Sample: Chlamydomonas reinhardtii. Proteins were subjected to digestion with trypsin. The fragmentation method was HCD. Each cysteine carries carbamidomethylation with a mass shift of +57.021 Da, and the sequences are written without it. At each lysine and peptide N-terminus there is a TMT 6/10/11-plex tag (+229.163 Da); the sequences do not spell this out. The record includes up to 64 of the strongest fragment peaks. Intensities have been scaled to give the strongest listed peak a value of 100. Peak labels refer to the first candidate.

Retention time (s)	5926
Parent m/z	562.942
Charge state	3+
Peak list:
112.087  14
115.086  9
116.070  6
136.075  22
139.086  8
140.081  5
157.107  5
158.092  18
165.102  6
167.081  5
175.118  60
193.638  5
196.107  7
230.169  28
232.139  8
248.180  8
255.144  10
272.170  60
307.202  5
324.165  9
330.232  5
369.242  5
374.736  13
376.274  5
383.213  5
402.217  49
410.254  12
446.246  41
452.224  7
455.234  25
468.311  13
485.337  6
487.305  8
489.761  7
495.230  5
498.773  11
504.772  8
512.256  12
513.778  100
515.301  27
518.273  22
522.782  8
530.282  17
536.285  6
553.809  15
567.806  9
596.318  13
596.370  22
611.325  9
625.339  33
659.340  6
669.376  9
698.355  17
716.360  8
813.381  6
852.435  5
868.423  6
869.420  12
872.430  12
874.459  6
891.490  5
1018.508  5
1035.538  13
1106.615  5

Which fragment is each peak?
[(175.12, "y1"), (272.17, "y2"), (193.64, "b1²⁺"), (485.34, "b2"), (307.20, "b3²⁺"), (891.49, "b5"), (446.25, "b5²⁺"), (489.76, "b6²⁺"), (1035.54, "b7"), (518.27, "b7²⁺"), (567.81, "b8²⁺"), (596.32, "b9²⁺"), (157.11, "y1-H2O"), (158.09, "y1-NH3"), (255.14, "y2-NH3"), (455.23, "y5-H3PO4"), (611.33, "y7-H3PO4"), (698.36, "y8-H3PO4"), (813.38, "y9-H3PO4"), (468.31, "b2-NH3"), (596.37, "b3-NH3"), (874.46, "b5-NH3"), (1018.51, "b7-NH3"), (659.34, "b11-H3PO4²⁺"), (530.28, "precursor-H3PO4³⁺"), (112.09, "imm R-NH3"), (136.08, "imm Y"), (230.17, "cleaved tag")]

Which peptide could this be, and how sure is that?
RVQYDSGVGGS(ph)PR
Match confidence: confident, 99%

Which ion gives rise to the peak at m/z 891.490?
What appears at m/z 891.490 is b5, namely the first 5 residues (RVQYD), charge 1+.